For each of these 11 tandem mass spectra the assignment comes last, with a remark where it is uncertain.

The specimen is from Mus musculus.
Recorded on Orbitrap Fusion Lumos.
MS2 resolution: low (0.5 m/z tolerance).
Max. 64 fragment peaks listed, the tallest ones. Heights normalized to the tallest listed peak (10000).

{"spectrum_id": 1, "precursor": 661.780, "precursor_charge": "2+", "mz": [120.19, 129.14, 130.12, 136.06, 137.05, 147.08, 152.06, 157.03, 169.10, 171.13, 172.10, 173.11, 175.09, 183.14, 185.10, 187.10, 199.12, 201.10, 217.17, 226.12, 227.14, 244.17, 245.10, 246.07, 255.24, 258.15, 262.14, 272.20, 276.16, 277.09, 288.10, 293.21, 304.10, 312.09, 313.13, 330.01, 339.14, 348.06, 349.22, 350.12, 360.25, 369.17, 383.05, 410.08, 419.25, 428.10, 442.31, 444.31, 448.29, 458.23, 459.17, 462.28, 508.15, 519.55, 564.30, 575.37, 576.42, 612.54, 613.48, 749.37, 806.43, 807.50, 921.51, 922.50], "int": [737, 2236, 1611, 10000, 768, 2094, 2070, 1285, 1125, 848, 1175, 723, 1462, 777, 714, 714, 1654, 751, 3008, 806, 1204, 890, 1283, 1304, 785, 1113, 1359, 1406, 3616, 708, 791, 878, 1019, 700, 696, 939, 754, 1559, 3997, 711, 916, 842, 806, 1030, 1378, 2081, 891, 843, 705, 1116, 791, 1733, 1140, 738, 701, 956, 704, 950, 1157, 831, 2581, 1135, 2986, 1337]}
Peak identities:
147.08: y1 +K
262.14: y2 +D
349.22: y3 +S
462.28: y4 +L
575.37: y5 +L
749.37: y7 +SS
806.43: y8 +G
921.51: y9 +D
255.24: b2 +SS[+79.9663]
129.14: y1-H2O
244.17: y2-H2O
245.10: y2-NH3
444.31: y4-H2O
157.03: b2-H3PO4
304.10: b3-H3PO4
419.25: b4-H3PO4
227.14: a2
120.19: immonium F
350.12: y3 M+1
807.50: y8 M+1
922.50: y9 M+1
Proposed sequence: SS[+79.9663]FDGSSLLSDK, probability 0.65; else S[+79.9663]SFDGSSLLSDK, probability 0.35
These differ only in where the modification sits.
Neutral mass: 1321.545 Da

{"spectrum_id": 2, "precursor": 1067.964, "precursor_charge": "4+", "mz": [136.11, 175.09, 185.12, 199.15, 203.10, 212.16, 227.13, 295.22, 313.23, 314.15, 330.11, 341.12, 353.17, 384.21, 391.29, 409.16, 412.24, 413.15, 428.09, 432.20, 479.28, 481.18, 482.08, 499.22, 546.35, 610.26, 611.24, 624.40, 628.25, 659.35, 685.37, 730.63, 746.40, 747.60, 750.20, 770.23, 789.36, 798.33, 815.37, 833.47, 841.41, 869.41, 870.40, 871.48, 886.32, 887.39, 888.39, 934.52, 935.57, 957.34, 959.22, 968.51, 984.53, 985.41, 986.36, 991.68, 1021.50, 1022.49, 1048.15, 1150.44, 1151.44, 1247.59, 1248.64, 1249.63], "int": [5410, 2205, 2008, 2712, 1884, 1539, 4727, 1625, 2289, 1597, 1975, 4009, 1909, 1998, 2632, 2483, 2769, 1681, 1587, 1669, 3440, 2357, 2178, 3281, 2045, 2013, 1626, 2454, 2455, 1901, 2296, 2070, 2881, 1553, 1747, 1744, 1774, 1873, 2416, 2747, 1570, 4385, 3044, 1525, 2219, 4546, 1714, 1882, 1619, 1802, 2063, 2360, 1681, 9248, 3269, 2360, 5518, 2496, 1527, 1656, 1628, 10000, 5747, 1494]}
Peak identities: -
Proposed sequence: none found
Neutral mass: 4267.827 Da

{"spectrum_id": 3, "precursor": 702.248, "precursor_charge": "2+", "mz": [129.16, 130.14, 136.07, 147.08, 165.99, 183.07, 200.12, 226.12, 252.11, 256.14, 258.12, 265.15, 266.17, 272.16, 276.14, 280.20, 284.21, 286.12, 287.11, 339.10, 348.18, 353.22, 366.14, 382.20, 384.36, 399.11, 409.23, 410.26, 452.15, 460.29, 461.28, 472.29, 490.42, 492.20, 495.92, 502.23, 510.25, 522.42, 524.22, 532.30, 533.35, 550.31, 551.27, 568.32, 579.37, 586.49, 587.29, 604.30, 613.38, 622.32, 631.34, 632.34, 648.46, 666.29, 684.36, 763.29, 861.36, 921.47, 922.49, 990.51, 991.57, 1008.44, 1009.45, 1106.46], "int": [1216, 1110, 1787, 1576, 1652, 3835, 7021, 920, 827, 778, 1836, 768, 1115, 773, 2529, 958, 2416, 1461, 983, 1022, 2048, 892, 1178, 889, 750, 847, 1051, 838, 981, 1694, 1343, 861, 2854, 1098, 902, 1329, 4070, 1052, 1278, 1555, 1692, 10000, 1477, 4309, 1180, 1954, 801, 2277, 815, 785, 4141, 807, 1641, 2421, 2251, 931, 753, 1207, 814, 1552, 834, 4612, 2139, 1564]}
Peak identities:
147.08: y1 +K
284.21: y2 +H
510.25: y4 +PE
200.12: b2 +AQ
129.16: y1-H2O
266.17: y2-H2O
492.20: y4-H2O
579.37: y5-H3PO4
861.36: y7-H3PO4
550.31: y9-H2O++
1106.46: y10-H3PO4
183.07: b2-NH3
Proposed sequence: AQSGTDS[+79.9663]S[+79.9663]PEHK, probability 0.45; else AQSGT[+79.9663]DSS[+79.9663]PEHK, probability 0.35; else AQS[+79.9663]GTDSS[+79.9663]PEHK, probability 0.10; else AQS[+79.9663]GT[+79.9663]DSSPEHK, probability 0.05
These differ only in where the modification sits.
Neutral mass: 1402.481 Da

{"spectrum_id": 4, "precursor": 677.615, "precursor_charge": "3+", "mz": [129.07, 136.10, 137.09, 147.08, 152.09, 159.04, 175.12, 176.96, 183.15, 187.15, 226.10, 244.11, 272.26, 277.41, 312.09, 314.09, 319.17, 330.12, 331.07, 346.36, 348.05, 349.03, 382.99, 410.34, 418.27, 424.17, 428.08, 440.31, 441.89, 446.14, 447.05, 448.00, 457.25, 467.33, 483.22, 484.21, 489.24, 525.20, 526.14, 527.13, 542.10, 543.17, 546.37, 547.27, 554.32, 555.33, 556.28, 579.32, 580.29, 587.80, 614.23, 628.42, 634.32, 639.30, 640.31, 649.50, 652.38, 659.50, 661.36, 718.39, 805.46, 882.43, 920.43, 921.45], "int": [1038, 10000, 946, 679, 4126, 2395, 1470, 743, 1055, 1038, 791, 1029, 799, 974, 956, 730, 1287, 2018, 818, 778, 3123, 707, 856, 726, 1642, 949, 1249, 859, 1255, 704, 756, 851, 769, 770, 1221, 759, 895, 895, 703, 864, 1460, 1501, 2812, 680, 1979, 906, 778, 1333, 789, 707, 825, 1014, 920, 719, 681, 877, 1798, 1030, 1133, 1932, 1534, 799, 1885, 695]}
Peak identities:
175.12: y1 +R
319.17: y3 +GS
418.27: y4 +V
489.24: y5 +A
546.37: y6 +G
661.36: y7 +D
718.39: y8 +G
805.46: y9 +S
920.43: y10 +D
187.15: b2 +SV
639.30: b6
614.23: b12++
587.80: y13-H2O++
483.22: b10-H2O++
921.45: y10 M+1
Proposed sequence: SVST[+79.9663]PSEAGSQDSGDGAVGSR, probability 0.50; else SVSTPSEAGS[+79.9663]QDSGDGAVGSR, probability 0.20; else SVS[+79.9663]TPSEAGSQDSGDGAVGSR, probability 0.15; else SVSTPS[+79.9663]EAGSQDSGDGAVGSR, probability 0.10
These differ only in where the modification sits.
Neutral mass: 2029.823 Da

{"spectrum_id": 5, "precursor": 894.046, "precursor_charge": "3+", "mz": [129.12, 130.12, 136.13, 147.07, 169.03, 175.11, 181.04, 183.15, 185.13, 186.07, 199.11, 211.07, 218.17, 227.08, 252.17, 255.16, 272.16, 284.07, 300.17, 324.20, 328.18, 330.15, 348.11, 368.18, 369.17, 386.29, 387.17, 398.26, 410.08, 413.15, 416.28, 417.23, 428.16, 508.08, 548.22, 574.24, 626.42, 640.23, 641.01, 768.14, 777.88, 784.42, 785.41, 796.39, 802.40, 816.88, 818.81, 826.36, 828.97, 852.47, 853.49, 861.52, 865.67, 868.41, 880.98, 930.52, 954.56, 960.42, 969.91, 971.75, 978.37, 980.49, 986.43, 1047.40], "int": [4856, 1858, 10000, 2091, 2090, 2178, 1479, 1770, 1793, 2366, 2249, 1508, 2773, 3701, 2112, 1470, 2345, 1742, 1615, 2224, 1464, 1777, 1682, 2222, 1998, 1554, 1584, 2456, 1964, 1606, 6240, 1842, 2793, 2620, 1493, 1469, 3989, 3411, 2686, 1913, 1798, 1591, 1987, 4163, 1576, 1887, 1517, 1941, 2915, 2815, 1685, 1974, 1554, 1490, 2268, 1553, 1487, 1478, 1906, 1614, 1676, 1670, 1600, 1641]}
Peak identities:
147.07: y1 +K
218.17: y2 +A
416.28: y4 +PT
626.42: y6 +PL
852.47: y8 +PE
868.41: y16++
186.07: b2 +KG
129.12: y1-H2O
398.26: y4-H2O
255.16: b3-H3PO4
861.52: prec-H3PO4+++
417.23: y4 M+1
853.49: y8 M+1
Proposed sequence: KGS[+79.9663]S[+79.9663]EES[+79.9663]VDEDRGLVPEPLPTAK, probability 0.99
Neutral mass: 2679.116 Da; Residues the ladder does not order: K1-G2, S3-S7, V8-V15, P16-E17, P18-L19, P20-T21

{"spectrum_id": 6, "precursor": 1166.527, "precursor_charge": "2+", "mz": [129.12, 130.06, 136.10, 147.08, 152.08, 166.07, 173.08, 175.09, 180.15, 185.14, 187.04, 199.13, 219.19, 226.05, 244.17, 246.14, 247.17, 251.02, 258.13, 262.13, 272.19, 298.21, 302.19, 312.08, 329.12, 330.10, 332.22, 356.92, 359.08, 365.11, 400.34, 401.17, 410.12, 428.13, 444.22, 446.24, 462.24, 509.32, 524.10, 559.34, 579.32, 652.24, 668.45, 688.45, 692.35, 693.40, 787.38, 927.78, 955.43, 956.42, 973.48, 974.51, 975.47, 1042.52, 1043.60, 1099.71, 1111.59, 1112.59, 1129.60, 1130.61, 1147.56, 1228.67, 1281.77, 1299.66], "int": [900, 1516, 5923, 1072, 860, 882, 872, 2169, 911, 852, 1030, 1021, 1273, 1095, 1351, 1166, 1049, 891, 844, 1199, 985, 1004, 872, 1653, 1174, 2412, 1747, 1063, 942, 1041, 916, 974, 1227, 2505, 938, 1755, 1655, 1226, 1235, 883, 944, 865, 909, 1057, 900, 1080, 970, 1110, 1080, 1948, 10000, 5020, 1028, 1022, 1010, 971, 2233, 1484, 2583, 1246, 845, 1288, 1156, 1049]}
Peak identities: -
Proposed sequence: unknown
Neutral mass: 2331.039 Da

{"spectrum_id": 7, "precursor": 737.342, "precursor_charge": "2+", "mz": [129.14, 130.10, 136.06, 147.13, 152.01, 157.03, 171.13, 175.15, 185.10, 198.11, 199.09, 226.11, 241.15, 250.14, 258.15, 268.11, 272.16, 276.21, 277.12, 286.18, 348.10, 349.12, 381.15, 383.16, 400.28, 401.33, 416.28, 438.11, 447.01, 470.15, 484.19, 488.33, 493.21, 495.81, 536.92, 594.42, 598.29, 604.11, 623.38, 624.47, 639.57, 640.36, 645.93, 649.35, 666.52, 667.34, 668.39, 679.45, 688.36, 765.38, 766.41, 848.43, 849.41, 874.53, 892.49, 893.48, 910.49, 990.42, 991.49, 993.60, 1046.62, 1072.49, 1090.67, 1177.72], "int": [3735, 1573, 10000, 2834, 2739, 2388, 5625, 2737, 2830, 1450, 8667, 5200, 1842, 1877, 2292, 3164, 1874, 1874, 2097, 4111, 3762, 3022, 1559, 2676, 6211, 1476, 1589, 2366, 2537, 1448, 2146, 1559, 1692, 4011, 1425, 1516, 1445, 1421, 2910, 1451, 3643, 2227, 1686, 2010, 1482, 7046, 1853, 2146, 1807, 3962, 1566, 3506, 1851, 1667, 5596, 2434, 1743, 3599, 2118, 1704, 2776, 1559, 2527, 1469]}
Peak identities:
175.15: y1 +R
400.28: y3 +PQ
765.38: y6 +PTS[+79.9663]
990.42: y8 +PQ
495.81: y8++
199.09: b2 +TP
286.18: b3 +S
484.19: b5 +PT
667.34: y6-H3PO4
892.49: y8-H3PO4
993.60: y9-H3PO4
1090.67: y10-H3PO4
268.11: b3-H2O
171.13: a2
258.15: a3
383.16: b4 or y6++
688.36: prec-H3PO4++
401.33: y3 M+1
766.41: y6 M+1
991.49: y8 M+1
Proposed sequence: TPSPTPQPTS[+79.9663]PQR, probability 0.85; else TPSPTPQPT[+79.9663]SPQR, probability 0.15
These differ only in where the modification sits.
Neutral mass: 1472.669 Da; Residues the ladder does not order: T1-P2, P4-T5, P6-Q7, P8-S10, P11-Q12

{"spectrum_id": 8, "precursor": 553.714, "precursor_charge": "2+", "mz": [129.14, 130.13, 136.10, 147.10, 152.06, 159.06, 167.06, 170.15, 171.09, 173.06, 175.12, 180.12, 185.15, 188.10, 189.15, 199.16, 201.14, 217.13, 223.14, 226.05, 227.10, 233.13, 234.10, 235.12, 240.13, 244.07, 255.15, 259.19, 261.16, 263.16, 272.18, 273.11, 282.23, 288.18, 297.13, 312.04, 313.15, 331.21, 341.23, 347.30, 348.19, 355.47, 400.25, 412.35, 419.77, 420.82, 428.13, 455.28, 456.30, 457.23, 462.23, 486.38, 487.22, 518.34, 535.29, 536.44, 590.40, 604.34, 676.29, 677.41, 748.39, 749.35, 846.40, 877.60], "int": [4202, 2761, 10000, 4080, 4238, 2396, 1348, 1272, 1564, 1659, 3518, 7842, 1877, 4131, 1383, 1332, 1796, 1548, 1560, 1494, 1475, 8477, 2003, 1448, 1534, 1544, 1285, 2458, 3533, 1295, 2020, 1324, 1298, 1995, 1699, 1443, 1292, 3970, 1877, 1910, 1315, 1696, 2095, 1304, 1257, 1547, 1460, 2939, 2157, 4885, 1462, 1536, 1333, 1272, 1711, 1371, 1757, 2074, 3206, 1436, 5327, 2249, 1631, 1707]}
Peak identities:
147.10: y1 +K
331.21: y3 +PS
846.40: y8
261.16: b2 +ME
129.14: y1-H2O
217.13: y2-NH3
400.25: y4-H3PO4
457.23: y5-H3PO4
604.34: y6-H3PO4
748.39: y8-H3PO4
233.13: a2
749.35: y8-H3PO4 M+1
Proposed sequence: MEGSFGS[+79.9663]PSK, probability 0.98
Neutral mass: 1105.413 Da; Residues the ladder does not order: M1-E2, G3-S7, P8-S9

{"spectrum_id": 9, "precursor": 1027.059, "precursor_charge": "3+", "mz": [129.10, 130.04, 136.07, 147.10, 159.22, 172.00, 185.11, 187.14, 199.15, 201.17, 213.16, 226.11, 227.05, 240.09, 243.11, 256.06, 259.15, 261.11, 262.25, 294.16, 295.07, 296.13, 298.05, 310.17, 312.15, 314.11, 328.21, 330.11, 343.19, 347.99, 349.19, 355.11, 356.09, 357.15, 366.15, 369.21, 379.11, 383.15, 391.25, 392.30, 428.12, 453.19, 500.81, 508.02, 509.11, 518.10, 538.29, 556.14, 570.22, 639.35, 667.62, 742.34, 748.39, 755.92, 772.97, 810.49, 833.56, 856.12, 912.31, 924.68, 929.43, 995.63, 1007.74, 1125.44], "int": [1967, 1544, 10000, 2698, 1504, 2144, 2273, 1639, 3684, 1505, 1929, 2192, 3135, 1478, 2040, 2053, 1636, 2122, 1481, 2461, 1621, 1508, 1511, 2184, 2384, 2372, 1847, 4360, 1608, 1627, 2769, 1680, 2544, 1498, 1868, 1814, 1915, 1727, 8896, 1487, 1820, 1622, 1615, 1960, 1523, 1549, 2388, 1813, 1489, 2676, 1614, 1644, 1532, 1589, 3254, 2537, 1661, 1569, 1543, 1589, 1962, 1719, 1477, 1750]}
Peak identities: -
Proposed sequence: unknown
Neutral mass: 3078.155 Da

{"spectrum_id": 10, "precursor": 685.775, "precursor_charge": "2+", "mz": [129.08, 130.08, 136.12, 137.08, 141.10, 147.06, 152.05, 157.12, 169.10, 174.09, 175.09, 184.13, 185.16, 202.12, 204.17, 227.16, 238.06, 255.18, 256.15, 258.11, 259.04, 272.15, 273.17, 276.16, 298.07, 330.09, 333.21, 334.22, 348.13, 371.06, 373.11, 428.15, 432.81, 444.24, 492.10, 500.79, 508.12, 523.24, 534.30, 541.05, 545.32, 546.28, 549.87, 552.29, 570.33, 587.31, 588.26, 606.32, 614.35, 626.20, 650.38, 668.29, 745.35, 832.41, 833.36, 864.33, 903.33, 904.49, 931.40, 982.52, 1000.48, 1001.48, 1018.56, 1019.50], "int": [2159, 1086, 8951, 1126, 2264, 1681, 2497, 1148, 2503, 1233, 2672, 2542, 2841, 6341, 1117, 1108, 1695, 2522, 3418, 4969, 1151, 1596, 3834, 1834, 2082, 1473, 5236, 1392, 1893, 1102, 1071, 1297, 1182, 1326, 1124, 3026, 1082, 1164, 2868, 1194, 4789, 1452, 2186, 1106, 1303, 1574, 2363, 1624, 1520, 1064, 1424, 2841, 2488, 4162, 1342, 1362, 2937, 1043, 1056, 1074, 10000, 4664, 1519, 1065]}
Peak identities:
175.09: y1 +R
276.16: y2 +T
333.21: y3 +G
545.32: y5 +PD
549.87: y10++
202.12: b2 +NS
273.17: b3 +A
157.12: y1-H2O
614.35: y6-H3PO4
745.35: y7-H3PO4
832.41: y8-H3PO4
1000.48: y10-H3PO4
500.79: y10-H3PO4++
184.13: b2-H2O
185.16: b2-NH3
255.18: b3-H2O
256.15: b3-NH3
174.09: a2
546.28: y5 M+1
833.36: y8-H3PO4 M+1
Proposed sequence: NSAPASMS[+79.9663]PDGTR, probability 0.99
Neutral mass: 1369.535 Da; Residues the ladder does not order: N1-S2, P4-S8, P9-D10

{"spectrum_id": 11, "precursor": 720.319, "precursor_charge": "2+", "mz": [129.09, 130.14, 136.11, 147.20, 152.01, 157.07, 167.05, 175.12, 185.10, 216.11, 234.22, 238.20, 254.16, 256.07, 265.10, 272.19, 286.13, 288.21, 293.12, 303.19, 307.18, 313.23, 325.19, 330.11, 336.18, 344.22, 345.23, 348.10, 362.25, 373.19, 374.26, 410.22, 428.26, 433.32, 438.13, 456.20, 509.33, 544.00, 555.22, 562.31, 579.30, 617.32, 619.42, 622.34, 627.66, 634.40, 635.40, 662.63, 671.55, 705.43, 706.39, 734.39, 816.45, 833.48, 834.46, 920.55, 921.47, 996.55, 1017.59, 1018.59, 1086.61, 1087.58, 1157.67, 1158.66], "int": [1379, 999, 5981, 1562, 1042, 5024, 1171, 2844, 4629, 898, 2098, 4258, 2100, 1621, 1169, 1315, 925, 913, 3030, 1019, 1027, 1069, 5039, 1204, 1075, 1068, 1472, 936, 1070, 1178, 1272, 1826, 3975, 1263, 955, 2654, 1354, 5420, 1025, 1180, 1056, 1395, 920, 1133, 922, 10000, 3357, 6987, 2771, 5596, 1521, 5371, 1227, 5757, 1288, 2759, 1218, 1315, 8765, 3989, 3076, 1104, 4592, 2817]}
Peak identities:
175.12: y1 +R
303.19: y2 +Q
374.26: y3 +A
634.40: y5 +PY
705.43: y6 +A
833.48: y7 +Q
920.55: y8 +S
1017.59: y9 +P
185.10: b2 +SP
256.07: b3 +A
617.32: y5-NH3
816.45: y7-NH3
1086.61: y10-H3PO4
544.00: y10-H3PO4++
1157.67: y11-H3PO4
167.05: b2-H2O
238.20: b3-H2O
325.19: b4-H3PO4
509.33: b6-H3PO4
157.07: a2 or y1-H2O
579.30: a6 or y11-H3PO4++
671.55: prec-H3PO4++
136.11: immonium Y
635.40: y5 M+1
706.39: y6 M+1
834.46: y7 M+1
921.47: y8 M+1
1018.59: y9 M+1
1087.58: y10-H3PO4 M+1
1158.66: y11-H3PO4 M+1
Proposed sequence: SPAS[+79.9663]PSQAPYAQR, probability 0.99
Neutral mass: 1438.623 Da; Residues the ladder does not order: S1-P2, P9-Y10